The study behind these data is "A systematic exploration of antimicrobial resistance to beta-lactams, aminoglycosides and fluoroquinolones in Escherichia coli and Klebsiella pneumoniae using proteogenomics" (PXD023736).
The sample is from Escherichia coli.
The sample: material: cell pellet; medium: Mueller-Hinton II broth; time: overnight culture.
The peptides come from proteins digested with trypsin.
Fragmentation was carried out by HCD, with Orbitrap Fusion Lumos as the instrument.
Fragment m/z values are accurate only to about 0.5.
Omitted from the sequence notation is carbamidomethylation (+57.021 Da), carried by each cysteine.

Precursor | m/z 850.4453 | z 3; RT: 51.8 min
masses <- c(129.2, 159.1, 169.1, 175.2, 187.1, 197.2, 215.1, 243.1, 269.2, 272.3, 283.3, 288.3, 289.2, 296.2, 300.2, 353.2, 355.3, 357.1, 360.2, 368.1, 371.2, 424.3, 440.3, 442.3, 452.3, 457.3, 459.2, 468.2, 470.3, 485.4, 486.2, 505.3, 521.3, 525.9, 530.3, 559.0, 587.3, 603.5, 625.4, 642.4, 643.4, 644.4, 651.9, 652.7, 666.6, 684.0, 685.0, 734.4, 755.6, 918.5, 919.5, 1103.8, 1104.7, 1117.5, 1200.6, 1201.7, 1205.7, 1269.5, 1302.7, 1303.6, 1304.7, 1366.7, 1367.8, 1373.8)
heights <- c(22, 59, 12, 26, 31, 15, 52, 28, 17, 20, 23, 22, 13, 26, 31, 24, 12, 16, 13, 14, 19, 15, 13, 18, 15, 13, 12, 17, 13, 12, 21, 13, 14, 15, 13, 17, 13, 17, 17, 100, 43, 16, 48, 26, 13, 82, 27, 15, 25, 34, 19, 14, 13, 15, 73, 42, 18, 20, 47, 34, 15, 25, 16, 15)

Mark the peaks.
159.1: immonium W; 169.1: b2-H2O; 175.2: y1; 187.1: b2; 272.3: a3; 288.3: y2; 300.2: b3; 468.2: b4-H2O; 485.4: b8++; 486.2: b4; 642.4: y5; 643.4: y5 isotope; 666.6: b11-H2O++; 755.6: y6; 918.5: y7; 919.5: y7 isotope; 1200.6: y10; 1201.7: y10 isotope

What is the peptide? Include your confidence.
  EGIWIEKLEHNPGQYIPQELR (very strong, 99%)

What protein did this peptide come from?
Fumarate hydratase class I, anaerobic (fumB, P14407), residues 331 to 351.

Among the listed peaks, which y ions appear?
y1, y2, y5, y6, y7 and y10.

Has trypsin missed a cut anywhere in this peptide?
1, located after K7.

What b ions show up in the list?
b2, b3, b4 and b8.